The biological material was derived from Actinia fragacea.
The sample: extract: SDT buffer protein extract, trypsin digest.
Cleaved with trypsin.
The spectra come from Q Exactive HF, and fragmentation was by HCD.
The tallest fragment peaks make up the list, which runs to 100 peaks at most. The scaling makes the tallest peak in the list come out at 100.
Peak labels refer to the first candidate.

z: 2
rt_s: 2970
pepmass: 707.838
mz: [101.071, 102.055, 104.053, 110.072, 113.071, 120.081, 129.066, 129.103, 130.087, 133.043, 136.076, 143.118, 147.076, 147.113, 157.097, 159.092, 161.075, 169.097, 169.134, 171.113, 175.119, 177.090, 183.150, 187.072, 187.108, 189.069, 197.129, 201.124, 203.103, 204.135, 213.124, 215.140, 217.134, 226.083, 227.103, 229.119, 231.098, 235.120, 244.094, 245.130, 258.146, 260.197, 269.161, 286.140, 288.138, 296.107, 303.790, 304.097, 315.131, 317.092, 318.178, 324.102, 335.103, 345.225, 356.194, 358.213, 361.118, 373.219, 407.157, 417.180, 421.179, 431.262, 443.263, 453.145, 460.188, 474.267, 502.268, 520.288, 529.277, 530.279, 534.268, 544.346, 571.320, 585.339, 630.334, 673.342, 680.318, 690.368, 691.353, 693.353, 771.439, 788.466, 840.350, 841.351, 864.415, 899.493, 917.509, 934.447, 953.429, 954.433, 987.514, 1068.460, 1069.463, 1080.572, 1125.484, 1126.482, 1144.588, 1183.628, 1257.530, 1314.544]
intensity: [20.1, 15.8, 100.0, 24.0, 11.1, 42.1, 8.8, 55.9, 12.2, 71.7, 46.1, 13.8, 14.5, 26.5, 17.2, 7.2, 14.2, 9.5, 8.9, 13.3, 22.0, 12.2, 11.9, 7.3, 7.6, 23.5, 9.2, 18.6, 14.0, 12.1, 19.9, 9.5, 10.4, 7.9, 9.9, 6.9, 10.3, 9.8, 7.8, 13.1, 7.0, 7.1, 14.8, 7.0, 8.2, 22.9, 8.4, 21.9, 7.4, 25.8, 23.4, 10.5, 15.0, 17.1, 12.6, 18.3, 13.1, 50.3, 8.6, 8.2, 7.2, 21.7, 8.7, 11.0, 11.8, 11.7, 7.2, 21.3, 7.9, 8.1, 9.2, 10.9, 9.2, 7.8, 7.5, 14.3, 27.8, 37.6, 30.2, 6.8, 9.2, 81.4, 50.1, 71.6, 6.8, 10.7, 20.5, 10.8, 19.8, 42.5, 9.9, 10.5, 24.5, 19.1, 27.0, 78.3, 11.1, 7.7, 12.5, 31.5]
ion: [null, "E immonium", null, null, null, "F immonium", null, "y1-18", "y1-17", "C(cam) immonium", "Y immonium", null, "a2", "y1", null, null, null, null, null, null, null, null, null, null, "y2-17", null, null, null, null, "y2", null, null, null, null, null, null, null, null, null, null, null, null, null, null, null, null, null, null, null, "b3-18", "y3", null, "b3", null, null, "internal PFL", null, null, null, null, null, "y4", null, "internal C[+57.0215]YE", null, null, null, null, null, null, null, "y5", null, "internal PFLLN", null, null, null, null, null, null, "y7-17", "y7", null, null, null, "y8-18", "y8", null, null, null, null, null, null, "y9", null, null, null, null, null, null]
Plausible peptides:
* SSC[+57.0215]YEPFLLNGK | almost certain, 99%
Mods: carbamidomethylation on C3; Chemical formula: C63H95N15O20S; Calculated mass: 1413.6599 Da; Backbone bonds with an ion: 8 of 11; Precursor neutral mass: 1413.661 Da; Cleavage: one end was not made by the enzyme